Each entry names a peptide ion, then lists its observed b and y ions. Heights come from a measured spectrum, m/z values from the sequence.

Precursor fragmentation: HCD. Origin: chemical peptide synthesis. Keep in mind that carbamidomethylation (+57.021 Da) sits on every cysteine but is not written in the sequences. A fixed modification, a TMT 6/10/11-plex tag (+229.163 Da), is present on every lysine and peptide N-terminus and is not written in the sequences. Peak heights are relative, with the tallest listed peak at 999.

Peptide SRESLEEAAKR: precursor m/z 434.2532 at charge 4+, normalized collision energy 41
m/z 175.119 (999)[y1] m/z 237.155 (230)[b2(2+)] m/z 266.692 (40)[y2(2+)] m/z 301.677 (110)[b3(2+)] m/z 302.211 (70)[y3(2+)] m/z 317.202 (130)[b1]
m/z 337.729 (470)[y4(2+)] m/z 345.193 (190)[b4(2+)] m/z 401.735 (130)[b5(2+)] m/z 402.250 (330)[y5(2+)] m/z 466.256 (539)[b6(2+)] m/z 466.772 (579)[y6(2+)]
m/z 523.314 (200)[y7(2+)] m/z 530.777 (539)[b7(2+)] m/z 566.296 (210)[b8(2+)] m/z 601.814 (80)[b9(2+)] m/z 631.351 (140)[y9(2+)] m/z 689.378 (60)[b4]
m/z 931.505 (30)[b6] m/z 932.536 (40)[y6] m/z 1060.547 (80)[b7]

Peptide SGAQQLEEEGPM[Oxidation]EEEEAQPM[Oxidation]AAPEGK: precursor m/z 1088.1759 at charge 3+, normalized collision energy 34
m/z 317.202 (20)[b1] m/z 330.200 (30)[y4(2+)] m/z 365.718 (10)[y5(2+)] m/z 374.224 (20)[b2] m/z 376.276 (50)[y1] m/z 433.297 (190)[y2]
m/z 445.261 (60)[b3] m/z 523.281 (90)[y8(2+)] m/z 562.340 (40)[y3] m/z 573.319 (120)[b4] m/z 659.393 (999)[y4] m/z 701.378 (220)[b5]
m/z 730.430 (200)[y5] m/z 801.467 (150)[y6] m/z 814.462 (220)[b6] m/z 943.505 (290)[b7] m/z 948.502 (20)[y7] m/z 1045.555 (350)[y8]
m/z 1072.547 (240)[b8] m/z 1173.614 (80)[y9] m/z 1201.590 (360)[b9] m/z 1244.651 (20)[y10] m/z 1258.611 (220)[b10] m/z 1502.699 (30)[b12]
m/z 1631.742 (20)[b13] m/z 1760.785 (20)[b14]

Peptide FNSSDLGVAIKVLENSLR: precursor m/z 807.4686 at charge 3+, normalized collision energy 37
m/z 175.119 (799)[y1] m/z 288.203 (92)[y2] m/z 375.235 (92)[y3] m/z 377.239 (384)[b1] m/z 489.278 (492)[y4] m/z 491.282 (246)[b2]
m/z 578.314 (123)[b3] m/z 594.369 (169)[y8(2+)] m/z 618.321 (184)[y5] m/z 650.911 (261)[y9(2+)] m/z 665.346 (92)[b4] m/z 686.430 (353)[y10(2+)]
m/z 731.405 (261)[y6] m/z 735.964 (77)[y11(2+)] m/z 764.475 (154)[y12(2+)] m/z 780.373 (999)[b5] m/z 795.966 (507)[b11(2+)] m/z 821.017 (738)[y13(2+)]
m/z 830.473 (277)[y7] m/z 845.501 (292)[b12(2+)] m/z 878.530 (61)[y14(2+)] m/z 893.457 (154)[b6] m/z 902.043 (200)[b13(2+)] m/z 922.046 (92)[y15(2+)]
m/z 950.478 (492)[b7] m/z 965.562 (108)[y16(2+)] m/z 966.564 (307)[b14(2+)] m/z 1022.584 (261)[y17(2+)] m/z 1023.585 (246)[b15(2+)] m/z 1049.547 (200)[b8]
m/z 1067.101 (123)[b16(2+)] m/z 1120.584 (184)[b9] m/z 1123.643 (246)[b17(2+)] m/z 1187.731 (169)[y8] m/z 1233.668 (61)[b10] m/z 1300.815 (92)[y9]
m/z 1371.852 (154)[y10] m/z 1470.921 (15)[y11] m/z 1527.942 (61)[y12] m/z 1641.026 (15)[y13]

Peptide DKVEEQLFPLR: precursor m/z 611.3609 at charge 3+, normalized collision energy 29
m/z 175.119 (739)[y1] m/z 345.197 (180)[b1] m/z 351.731 (160)[b2(2+)] m/z 385.256 (170)[y3] m/z 401.265 (190)[b3(2+)] m/z 465.787 (470)[b4(2+)]
m/z 530.308 (370)[b5(2+)] m/z 532.324 (170)[y4] m/z 594.337 (859)[b6(2+)] m/z 645.408 (120)[y5] m/z 650.879 (999)[b7(2+)] m/z 724.414 (879)[b8(2+)]
m/z 744.443 (300)[y10(2+)] m/z 772.940 (80)[b9(2+)] m/z 773.467 (190)[y6] m/z 829.482 (270)[b10(2+)] m/z 902.509 (110)[y7] m/z 1031.552 (60)[y8]
m/z 1130.620 (30)[y9]